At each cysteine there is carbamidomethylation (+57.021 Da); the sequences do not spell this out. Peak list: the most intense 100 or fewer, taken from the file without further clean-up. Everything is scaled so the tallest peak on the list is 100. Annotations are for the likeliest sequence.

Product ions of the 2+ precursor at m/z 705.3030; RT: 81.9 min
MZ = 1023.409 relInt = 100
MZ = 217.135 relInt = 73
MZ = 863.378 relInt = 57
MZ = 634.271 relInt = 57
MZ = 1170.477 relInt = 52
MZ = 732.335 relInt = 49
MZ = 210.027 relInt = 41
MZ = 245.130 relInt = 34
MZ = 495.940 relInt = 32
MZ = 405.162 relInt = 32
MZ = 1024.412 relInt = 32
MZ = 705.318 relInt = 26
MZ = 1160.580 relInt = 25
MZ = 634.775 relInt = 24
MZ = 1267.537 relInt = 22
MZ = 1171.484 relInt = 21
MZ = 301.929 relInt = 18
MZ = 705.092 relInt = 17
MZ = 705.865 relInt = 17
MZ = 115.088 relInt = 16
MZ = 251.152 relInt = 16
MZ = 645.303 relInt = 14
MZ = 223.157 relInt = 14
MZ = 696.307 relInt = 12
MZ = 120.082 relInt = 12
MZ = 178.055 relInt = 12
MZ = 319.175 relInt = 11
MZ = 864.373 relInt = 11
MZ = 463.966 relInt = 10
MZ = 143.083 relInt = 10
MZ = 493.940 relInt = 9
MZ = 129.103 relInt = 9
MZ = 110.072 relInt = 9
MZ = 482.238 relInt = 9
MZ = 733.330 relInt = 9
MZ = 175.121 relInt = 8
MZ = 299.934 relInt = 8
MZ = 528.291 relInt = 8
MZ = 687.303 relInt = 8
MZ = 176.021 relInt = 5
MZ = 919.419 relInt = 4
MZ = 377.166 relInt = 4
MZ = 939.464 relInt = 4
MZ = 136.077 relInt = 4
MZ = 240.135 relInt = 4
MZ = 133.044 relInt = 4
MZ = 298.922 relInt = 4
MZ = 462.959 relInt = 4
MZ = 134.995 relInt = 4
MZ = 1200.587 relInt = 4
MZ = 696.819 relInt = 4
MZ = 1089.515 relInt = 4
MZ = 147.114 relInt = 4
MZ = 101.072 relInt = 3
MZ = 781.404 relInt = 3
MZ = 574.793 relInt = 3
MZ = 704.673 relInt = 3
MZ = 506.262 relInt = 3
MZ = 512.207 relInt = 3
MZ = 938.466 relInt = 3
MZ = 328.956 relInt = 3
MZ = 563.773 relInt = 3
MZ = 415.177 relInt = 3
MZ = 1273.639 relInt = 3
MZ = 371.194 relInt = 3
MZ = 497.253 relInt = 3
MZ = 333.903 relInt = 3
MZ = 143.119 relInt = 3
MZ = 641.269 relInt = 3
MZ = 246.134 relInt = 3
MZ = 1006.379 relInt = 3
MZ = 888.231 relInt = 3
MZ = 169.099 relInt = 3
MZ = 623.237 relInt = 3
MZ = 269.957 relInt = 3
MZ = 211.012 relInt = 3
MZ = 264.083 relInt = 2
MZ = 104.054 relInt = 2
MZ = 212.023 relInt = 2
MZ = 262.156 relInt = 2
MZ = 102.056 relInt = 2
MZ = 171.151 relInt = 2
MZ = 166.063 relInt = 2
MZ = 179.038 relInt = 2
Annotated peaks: 175.121 [y1], 262.156 [y2], 319.175 [y3], 482.238 [y4], 645.303 [y5], 732.335 [y6], 863.378 [y7], 1023.409 [y8], 512.207 [y8^2+], 1170.477 [y9], 1267.537 [y10], 634.271 [y10^2+], 143.083 [b2], 240.135 [b3], 245.130 [y2-NH3], 1006.379 [y8-NH3], 115.088 [a2], 696.307 [precursor-H2O^2+], 169.099 [AP internal], 405.162 [PFC internal], 623.237 [PFCMS internal], 104.054 [M immonium], 120.082 [F immonium], 133.044 [C(cam) immonium], 136.077 [Y immonium], 246.134 [y2-NH3 M+1], 634.775 [y10^2+ M+1], 1024.412 [y8 M+1], 1171.484 [y9 M+1]
Assignment: AAPFCMSYYGSR (99%)
Modifications: only the fixed ones
Explained intensity: 56%
Cleavages seen: 10 of 11
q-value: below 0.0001

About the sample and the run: The proteins underwent trypsin digestion. Source instrument: Q Exactive.